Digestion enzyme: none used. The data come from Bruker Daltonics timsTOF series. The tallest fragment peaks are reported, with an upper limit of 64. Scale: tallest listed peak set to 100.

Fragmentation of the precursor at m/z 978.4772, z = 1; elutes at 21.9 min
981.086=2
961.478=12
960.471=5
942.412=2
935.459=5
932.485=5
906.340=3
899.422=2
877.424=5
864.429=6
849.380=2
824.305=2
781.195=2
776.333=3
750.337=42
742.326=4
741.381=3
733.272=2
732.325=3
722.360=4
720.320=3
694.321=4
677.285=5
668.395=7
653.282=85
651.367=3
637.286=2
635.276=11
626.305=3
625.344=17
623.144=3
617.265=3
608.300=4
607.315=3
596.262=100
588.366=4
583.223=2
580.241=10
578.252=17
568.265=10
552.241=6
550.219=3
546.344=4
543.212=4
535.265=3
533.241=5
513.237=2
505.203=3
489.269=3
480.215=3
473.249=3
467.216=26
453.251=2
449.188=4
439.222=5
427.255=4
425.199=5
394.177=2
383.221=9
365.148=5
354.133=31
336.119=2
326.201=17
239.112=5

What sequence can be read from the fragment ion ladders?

A neutral mass of 977.470 Da follows from the precursor at m/z 978.4772 with charge 1+.

Starting from water plus a proton (19.018), the y series reads from the C-terminus:
y(n) 326.201: +307.183 = an unassigned stretch
y(n) 383.221: +57.020 = G
y(n) 625.344: +242.123 = a mass that would fit E + L/I, or K + N
y(n) 877.424: +252.080 = a mass that would fit D + H
Step from the final y ion to the whole peptide (MH+): 101.05 = T

The b ladder begins at 1.007 (a proton) and is read from the N-terminus:
b2 239.112: +238.105 = a mass that would fit H + T
b3 354.133: +115.021 = D
b4 467.216: +113.083 = L/I
b5 596.262: +129.046 = E
b6 653.282: +57.020 = G
b7 750.337: +97.055 = P
From: last b ion; to: whole peptide (MH+ - H2O); difference: 210.13 = a mass that would fit L/I + P

Given the precursor mass, the b ion at 239.112 and the y ion at 877.424 break bonds that are 137.05 apart: H

Putting the steps together: THDLEGP[gap 210.13]. This is not a full sequence. L = Leu or Ile.

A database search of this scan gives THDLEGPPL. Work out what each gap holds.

PL weighs 210.137, for the gap of 210.13.
Total: 977.482 Da calculated, 977.470 Da from the precursor.

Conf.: 0.99
Explained peaks: [(326.201, "y3"), (383.221, "y4"), (625.344, "y6"), (877.424, "y8"), (239.112, "b2"), (354.133, "b3"), (467.216, "b4"), (596.262, "b5"), (653.282, "b6"), (750.337, "b7"), (722.360, "y7-H2O"), (578.252, "b5-H2O"), (635.276, "b6-H2O"), (732.325, "b7-H2O"), (439.222, "a4"), (568.265, "a5"), (960.471, "parent-H2O")]